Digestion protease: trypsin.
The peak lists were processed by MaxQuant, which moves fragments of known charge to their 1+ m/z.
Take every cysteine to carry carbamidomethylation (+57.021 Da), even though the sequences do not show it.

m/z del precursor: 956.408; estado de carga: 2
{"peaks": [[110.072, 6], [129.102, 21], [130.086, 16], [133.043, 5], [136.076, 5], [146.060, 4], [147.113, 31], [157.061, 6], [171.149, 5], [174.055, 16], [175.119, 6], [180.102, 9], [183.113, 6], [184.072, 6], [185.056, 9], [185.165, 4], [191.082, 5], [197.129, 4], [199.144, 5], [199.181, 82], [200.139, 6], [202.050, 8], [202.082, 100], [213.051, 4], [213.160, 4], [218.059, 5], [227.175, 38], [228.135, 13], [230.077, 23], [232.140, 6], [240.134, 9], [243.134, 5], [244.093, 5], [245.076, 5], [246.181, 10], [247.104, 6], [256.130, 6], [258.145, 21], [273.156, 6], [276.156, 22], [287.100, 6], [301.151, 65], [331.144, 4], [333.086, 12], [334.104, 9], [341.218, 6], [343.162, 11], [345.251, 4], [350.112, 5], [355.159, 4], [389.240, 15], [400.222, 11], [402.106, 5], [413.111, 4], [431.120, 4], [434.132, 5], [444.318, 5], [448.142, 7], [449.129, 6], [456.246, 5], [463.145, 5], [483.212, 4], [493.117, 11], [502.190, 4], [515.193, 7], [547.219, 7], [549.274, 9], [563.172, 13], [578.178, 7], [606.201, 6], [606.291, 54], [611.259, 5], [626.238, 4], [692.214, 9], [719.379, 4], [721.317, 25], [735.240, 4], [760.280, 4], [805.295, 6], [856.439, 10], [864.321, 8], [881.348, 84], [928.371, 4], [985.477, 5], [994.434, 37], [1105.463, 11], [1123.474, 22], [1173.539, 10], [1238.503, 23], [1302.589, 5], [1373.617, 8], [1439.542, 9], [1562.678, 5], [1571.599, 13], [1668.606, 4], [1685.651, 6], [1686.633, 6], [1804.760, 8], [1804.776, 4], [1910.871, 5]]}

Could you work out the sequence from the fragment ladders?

The precursor's neutral mass is 1910.801 Da, given m/z 956.408 and charge 2+.

y series, C-terminal end first, starting from the mass of water plus a proton (19.018):
y1 147.113: +128.095 = K
y2 276.156: +129.043 = E
y3 389.240: +113.084 = L/I
y4 549.274: +160.034 = C(+57.02)
y5 606.291: +57.017 = G
y6 721.317: +115.026 = D
y7 881.348: +160.031 = C(+57.02)
y8 994.434: +113.086 = L/I
y9 1123.474: +129.040 = E
y10 1238.503: +115.029 = D
y12 1571.599: +333.096 = maybe M(+15.99) + W; order not shown
y13 1685.651: +114.052 = N
Last y ion to MH+: 226.16 = possibly L/I + L/I

In the b series, reading runs from the N-terminus and begins at a proton (1.007):
b2 227.175: +226.168 = possibly L/I + L/I
b3 341.218: +114.043 = N
b4 456.246: +115.028 = D

From b 456.246, y 1238.503 and the neutral mass: 218.07 = maybe A + M(+15.99), or M + S; order not shown

Reading, N- to C-terminus: [gap 226.168]ND[gap 218.07]DELCDGCLEK (unresolved stretches are given as masses). Each L may be isoleucine.

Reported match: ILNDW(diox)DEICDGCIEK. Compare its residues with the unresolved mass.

226.168 = IL (calculated 226.168)
218.07 = W(diox) (calculated 218.069)
Peptide mass: 1910.803 Da (calculated).

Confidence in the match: 90%
Fragment annotation:
y1: 147.113
y2: 276.156
y3: 389.240
y4: 549.274
y5: 606.291
y6: 721.317
y7: 881.348
y8: 994.434
y9: 1123.474
y10: 1238.503
y12: 1571.599
y13: 1685.651
b2: 227.175
b3: 341.218
b4: 456.246
y1-H2O: 129.102
y1-NH3: 130.086
y2-H2O: 258.145
y7-NH3: 864.321
y9-H2O: 1105.463
y11-NH3: 1439.542
y13-NH3: 1668.606
a2: 199.181
internal LN-CO: 200.139
internal ND-CO: 202.082
internal GC: 218.059
internal LN: 228.135
internal ND: 230.077
internal EI: 243.134
internal DE: 245.076
internal GCI: 331.144
internal CDG: 333.086
internal DW(diox): 334.104
internal LND: 343.162
internal DW(diox)D: 449.129
internal W(diox)DE: 463.145
internal CDGC: 493.117
internal NDW(diox)D: 563.172
Imm-C(cam): 133.043